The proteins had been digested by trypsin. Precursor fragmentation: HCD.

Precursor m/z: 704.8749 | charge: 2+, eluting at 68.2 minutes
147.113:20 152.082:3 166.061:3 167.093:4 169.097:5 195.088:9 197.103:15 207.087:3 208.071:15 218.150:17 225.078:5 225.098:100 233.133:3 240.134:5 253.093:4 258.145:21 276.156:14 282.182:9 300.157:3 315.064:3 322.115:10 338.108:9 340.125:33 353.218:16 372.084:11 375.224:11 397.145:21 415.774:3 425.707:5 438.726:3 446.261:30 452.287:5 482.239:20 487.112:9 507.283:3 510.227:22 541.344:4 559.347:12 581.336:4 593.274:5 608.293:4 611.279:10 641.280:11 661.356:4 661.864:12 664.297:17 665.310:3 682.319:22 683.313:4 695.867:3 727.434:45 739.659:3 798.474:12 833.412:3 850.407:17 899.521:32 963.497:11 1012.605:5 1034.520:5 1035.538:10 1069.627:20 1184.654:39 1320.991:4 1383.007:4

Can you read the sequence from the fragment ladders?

Neutral precursor mass: 1407.735 Da, from m/z 704.8749 at charge 2+.

For the y series, read from the C-terminus and start from water plus a proton (19.018):
y1 147.113: +128.095 = K
y2 276.156: +129.043 = E
y3 375.224: +99.068 = V
y4 446.261: +71.037 = A
y5 559.347: +113.086 = L/I
y7 727.434: +168.087 = possibly A + P
y8 798.474: +71.040 = A
y9 899.521: +101.047 = T
y10 1012.605: +113.084 = L/I
y11 1069.627: +57.022 = G
y12 1184.654: +115.027 = D
From the end of the y ladder to the whole peptide (MH+): 224.09 = possibly H + S

Take a proton (1.007) as the start and read the b series from the N-terminus:
b2 225.098: +224.091 = possibly H + S
b3 340.125: +115.027 = D
b4 397.145: +57.020 = G
b5 510.227: +113.082 = L/I
b6 611.279: +101.052 = T
b7 682.319: +71.040 = A
b9 850.407: +168.088 = possibly A + P
b10 963.497: +113.090 = L/I
b11 1034.520: +71.023 = A
Between the last b ion and the whole peptide (MH+ - H2O): 356.21 = an unassigned stretch

These steps get as far as <gap 224.091>DGLTA<gap 168.088>LAVEK, leaving the gaps open. Each L may be isoleucine.

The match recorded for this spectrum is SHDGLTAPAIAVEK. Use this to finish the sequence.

224.091 Da is SH, whose residues add up to 224.091.
168.088 Da is PA, whose residues add up to 168.090.
Peptide mass: 1407.736 Da (calculated).

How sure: very high
Labelled peaks:
147.113,y1
276.156,y2
375.224,y3
446.261,y4
559.347,y5
727.434,y7
798.474,y8
899.521,y9
1012.605,y10
1069.627,y11
1184.654,y12
661.356,y13^2+
225.098,b2
340.125,b3
397.145,b4
510.227,b5
611.279,b6
682.319,b7
850.407,b9
425.707,b9^2+
963.497,b10
1034.520,b11
258.145,y2-18
207.087,b2-18
322.115,b3-18
593.274,b6-18
197.103,a2
482.239,a5
695.867,parent-18^2+
169.097,int AP
240.134,int APA
253.093,int HD
282.182,int PAI
300.157,int AVE
353.218,int APAI
452.287,int PAIAV